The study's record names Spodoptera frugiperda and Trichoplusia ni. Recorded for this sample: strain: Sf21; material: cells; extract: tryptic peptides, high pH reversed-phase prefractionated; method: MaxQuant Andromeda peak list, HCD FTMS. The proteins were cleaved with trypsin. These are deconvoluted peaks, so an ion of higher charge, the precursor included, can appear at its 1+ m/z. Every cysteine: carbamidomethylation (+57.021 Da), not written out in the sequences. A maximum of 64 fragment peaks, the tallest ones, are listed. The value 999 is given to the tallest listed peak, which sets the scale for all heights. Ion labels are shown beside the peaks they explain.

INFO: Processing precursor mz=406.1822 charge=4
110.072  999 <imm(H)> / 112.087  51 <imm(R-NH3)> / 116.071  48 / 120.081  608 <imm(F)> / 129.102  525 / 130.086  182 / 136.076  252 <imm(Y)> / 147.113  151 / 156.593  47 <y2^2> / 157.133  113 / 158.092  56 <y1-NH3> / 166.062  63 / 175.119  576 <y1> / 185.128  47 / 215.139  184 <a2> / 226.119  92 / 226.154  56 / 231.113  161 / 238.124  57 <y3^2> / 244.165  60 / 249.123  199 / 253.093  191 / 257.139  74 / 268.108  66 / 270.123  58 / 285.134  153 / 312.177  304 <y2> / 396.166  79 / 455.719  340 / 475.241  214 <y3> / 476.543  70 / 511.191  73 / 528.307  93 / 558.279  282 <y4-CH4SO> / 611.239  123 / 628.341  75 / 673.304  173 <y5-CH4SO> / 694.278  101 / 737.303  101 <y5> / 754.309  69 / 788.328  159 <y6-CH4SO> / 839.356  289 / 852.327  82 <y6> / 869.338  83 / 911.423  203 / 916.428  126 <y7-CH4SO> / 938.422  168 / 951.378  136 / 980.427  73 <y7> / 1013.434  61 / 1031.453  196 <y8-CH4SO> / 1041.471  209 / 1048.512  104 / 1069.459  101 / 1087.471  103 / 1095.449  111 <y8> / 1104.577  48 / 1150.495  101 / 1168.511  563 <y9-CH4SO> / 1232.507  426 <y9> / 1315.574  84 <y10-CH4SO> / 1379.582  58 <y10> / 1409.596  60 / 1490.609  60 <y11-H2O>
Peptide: LEFHDKDDM[Oxidation]YHR (confidence 99%)
Elemental formula: C70H100N20O23S; Monoisotopic mass: 1620.6991 Da; Mass error: +0.4 ppm; Measured neutral mass: 1620.700 Da